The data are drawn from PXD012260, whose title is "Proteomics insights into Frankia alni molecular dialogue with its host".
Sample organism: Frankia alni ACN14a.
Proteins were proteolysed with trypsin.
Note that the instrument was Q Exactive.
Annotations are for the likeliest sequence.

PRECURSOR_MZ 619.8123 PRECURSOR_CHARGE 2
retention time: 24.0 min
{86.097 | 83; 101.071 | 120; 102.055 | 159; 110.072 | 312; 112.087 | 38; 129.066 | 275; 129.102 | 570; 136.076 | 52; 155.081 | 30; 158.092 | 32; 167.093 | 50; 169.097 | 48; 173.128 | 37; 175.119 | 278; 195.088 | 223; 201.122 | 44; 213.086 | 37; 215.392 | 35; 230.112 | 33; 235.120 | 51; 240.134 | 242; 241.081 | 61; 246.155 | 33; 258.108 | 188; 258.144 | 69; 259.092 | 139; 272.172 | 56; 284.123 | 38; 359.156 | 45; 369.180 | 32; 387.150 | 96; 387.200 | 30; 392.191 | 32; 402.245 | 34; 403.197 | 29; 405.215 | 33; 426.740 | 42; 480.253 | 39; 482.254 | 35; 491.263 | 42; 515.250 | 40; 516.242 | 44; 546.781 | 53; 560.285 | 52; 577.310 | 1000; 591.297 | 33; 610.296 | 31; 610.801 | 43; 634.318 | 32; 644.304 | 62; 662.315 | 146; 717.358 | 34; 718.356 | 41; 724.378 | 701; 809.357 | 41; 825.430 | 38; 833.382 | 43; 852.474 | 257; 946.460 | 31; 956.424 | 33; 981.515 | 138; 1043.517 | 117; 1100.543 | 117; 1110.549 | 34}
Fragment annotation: {"y5+": 577.310, "y6+": 724.378, "y1+": 175.119, "b2+": 129.066, "y7+": 852.474, "int EK-H2O": 240.134, "b3+": 258.108, "E immonium": 102.055, "b6+": 662.315, "int EE": 259.092, "y8+": 981.515, "a2+": 101.071, "b4+": 387.150, "int EK": 258.144, "b6-H2O+": 644.304, "int EE-H2O": 241.081, "y9-H2O++": 546.781, "Y immonium": 136.076, "y5-NH3+": 560.285, "int PA": 169.097, "a4+": 359.156, "p-H2O++": 610.801, "y7++": 426.740, "y8++": 491.263, "b5+": 515.250, "y4+": 480.253, "R-NH3 immonium": 112.087, "y8-H2O++": 482.254, "y9+": 1110.549, "y10++": 591.297, "a3+": 230.112, "int EKF": 405.215, "y2+": 246.155, "y1-NH3+": 158.092, "a6+": 634.318, "y3-NH3+": 392.191, "int EKF-H2O": 387.200, "int PAYA": 403.197}
Leading candidate: GAEEKFPAYAR (secure)
Modifications: none
Monoisotopic mass: 1237.6091 Da
Precursor error: +0.7 ppm
Intensity explained: 68%
Backbone bonds with an ion: 9 of 10
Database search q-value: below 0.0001
Organism: Frankia alni
Measured neutral mass: 1237.610 Da
Order not shown by the fragments: A8-Y9